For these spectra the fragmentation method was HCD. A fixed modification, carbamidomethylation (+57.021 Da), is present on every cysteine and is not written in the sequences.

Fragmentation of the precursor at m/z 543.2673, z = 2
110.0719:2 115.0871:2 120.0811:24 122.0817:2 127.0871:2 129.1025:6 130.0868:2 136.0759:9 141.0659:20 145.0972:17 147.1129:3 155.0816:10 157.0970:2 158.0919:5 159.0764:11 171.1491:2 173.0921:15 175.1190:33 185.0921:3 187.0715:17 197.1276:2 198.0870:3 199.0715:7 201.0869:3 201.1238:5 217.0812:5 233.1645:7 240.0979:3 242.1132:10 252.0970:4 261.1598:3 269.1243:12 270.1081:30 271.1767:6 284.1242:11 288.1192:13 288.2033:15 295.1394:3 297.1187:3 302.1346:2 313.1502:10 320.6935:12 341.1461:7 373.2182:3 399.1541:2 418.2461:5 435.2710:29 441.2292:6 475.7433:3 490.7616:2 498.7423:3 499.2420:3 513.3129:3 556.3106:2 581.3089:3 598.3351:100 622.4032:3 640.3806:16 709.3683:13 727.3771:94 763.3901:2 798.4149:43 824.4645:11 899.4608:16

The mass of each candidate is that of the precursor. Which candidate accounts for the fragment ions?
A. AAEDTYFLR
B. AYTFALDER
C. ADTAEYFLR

C, ADTAEYFLR. Matched fragment ions of the b and y series: 4 for A, 1 for B and 9 for C.

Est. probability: 99%
Identified fragments: 598.3351 y4, 727.3771 y5, 798.4149 y6, 175.1190 y1, 270.1081 b3-H2O, 435.2710 y3, 120.0811 F immonium, 145.0972 internal-TA-CO, 187.0715 b2, 899.4608 y7, 173.0921 internal-TA, 288.2033 y2, 288.1192 b3, 709.3683 y5-H2O, 284.1242 internal-TAE-H2O, 159.0764 a2, 155.0816 internal-TA-H2O, 136.0759 Y immonium, 233.1645 internal-FL-CO, 199.0715 internal-DT-H2O, 341.1461 b4-H2O, 441.2292 y7-H2O++, 271.1767 y2-NH3, 418.2461 y3-NH3, 217.0812 internal-DT, 158.0919 y1-NH3, 499.2420 y8-H2O++ isotope, 201.0869 internal-AE, 581.3089 y4-NH3, 498.7423 y8-H2O++, 261.1598 internal-FL, 302.1346 internal-TAE